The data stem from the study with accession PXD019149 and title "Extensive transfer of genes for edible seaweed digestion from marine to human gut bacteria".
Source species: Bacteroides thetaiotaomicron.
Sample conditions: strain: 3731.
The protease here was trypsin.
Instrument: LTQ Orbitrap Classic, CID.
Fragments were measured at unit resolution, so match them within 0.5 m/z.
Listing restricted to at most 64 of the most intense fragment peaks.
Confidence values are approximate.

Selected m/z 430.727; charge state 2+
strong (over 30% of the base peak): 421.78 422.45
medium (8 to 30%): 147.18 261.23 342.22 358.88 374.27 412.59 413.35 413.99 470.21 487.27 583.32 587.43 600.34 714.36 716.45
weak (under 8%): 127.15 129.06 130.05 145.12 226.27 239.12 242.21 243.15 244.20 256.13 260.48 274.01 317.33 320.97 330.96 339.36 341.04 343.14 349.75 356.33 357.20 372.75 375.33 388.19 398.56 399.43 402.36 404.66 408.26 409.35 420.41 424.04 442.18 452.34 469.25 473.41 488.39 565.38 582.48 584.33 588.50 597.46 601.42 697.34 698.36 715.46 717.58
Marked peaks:
y1 +K 147.18
y2 +N 261.23
y3 +L 374.27
y4 +V 473.41
y5 +N 587.43
y6 +E 716.45
y6++ 358.88
b2 +GS 145.12
b4 +EN 388.19
b5 +V 487.27
b6 +L 600.34
b7 +N 714.36
y2-H2O 243.15
y2-NH3 244.20
y3-H2O 356.33
b3-H2O 256.13
b5-H2O 469.25
b5-NH3 470.21
b6-NH3 583.32
b7-NH3 697.34
parent-H2O++ 421.78
y3 iso1 375.33
b5 iso1 488.39
b6-NH3 iso1 584.33
y5 iso1 588.50
b6 iso1 601.42
b7 iso1 715.46
y6 iso1 717.58
Call: GSENVLNK
How sure: 0.99
Monoisotopic mass: 859.4399 Da; Matched intensity: 63%; Bonds covered: 6 of 7; Observed mass: 859.439 Da